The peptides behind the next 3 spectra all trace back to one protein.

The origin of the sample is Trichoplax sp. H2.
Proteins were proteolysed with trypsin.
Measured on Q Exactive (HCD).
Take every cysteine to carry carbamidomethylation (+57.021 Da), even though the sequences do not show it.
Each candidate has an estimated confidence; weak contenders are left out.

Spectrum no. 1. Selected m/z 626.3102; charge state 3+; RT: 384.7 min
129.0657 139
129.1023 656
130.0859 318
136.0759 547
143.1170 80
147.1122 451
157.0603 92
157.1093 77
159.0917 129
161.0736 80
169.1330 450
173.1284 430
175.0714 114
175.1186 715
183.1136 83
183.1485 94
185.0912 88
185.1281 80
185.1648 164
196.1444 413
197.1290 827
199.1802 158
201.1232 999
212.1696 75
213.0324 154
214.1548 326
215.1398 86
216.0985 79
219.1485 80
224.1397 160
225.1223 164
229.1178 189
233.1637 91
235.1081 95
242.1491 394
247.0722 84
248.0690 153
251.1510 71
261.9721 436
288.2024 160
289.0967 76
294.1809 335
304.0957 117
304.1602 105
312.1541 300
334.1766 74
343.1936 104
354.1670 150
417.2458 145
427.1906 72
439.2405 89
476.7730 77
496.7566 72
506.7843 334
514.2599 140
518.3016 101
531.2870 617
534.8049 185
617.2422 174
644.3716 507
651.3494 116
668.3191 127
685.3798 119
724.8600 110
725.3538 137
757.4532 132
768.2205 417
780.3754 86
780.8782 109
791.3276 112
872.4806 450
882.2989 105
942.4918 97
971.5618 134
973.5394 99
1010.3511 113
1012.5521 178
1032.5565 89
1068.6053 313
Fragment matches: 175.12 (y1), 304.16 (y2), 417.25 (y3), 531.29 (y4), 644.37 (y5), 757.45 (y6), 872.48 (y7), 971.56 (y8), 1068.61 (y9), 534.80 (y9++), 175.07 (b2), 157.11 (y1-H2O), 514.26 (y4-NH3), 157.06 (b2-H2O), 304.10 (int(GMD)), 312.15 (int(PVD))
Possible sequences:
1. SSMGMDISPVDLINIER (confidence 99%)

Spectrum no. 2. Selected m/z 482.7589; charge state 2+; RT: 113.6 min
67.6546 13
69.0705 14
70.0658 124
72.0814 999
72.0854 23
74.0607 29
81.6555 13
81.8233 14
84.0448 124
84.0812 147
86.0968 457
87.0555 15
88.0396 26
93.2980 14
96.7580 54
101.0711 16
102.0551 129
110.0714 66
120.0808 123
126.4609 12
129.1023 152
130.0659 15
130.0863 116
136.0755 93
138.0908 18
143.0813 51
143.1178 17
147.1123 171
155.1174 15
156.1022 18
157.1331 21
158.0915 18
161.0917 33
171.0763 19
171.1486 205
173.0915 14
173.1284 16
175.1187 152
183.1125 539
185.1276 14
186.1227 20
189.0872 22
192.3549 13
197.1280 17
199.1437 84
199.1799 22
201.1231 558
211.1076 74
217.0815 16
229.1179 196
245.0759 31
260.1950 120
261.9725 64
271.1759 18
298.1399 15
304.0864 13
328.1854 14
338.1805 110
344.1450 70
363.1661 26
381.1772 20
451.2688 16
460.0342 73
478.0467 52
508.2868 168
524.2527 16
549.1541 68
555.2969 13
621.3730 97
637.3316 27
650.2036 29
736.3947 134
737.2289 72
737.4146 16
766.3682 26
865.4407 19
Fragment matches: 175.12 (y1), 338.18 (y2), 524.25 (y4), 637.33 (y5), 766.37 (y6), 865.44 (y7), 199.14 (b2), 328.19 (b3), 158.09 (y1-NH3), 171.15 (a2), 72.08 (immonium V), 84.04 (immonium E-H2O), 86.10 (immonium L/I), 88.04 (immonium D), 102.06 (immonium E), 136.08 (immonium Y)
Possible sequences:
1. VVELADYR (confidence 99%)

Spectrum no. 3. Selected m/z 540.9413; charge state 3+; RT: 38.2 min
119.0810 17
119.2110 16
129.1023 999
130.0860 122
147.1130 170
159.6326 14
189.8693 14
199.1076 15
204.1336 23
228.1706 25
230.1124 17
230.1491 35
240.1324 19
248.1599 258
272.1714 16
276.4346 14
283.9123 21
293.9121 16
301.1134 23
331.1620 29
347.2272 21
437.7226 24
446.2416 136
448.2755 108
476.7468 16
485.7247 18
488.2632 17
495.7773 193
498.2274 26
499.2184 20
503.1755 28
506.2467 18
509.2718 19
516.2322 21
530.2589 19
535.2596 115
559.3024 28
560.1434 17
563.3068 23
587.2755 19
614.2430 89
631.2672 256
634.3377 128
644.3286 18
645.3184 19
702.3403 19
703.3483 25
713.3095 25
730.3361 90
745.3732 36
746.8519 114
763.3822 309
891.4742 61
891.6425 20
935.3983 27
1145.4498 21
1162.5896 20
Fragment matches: 147.11 (y1), 248.16 (y2), 347.23 (y3), 448.28 (y4), 563.31 (y5), 634.34 (y6), 763.38 (y7), 891.47 (y8), 446.24 (y8++), 495.78 (y9++), 1162.59 (y11), 703.35 (y13++), 746.85 (y14++), 331.16 (b3), 230.11 (b4++), 516.23 (b5), 631.27 (b6), 730.34 (b7), 587.28 (b11++), 129.10 (y1-H2O), 130.09 (y1-NH3), 230.15 (y2-H2O), 745.37 (y7-H2O), 437.72 (y8-NH3++), 199.11 (b2-NH3), 498.23 (b5-H2O), 499.22 (b5-NH3), 614.24 (b6-NH3), 713.31 (b7-NH3), 485.72 (b9-NH3++), 702.34 (a7), 535.26 (parent-NH3+++), 228.17 (int(VK)), 301.11 (int(DQG))
Possible sequences:
1. KSDQGDVKEADTVTK (confidence 99%)

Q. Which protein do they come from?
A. Nucleolar protein 56 (TRIADDRAFT_28215, B3S2U4, Trichoplax adhaerens).

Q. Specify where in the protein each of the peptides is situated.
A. SSMGMDISPVDLINIER (250-266), VVELADYR (271-278), KSDQGDVKEADTVTK (490-504).

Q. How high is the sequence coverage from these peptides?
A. The covered part amounts to 40 of 543 residues (7%).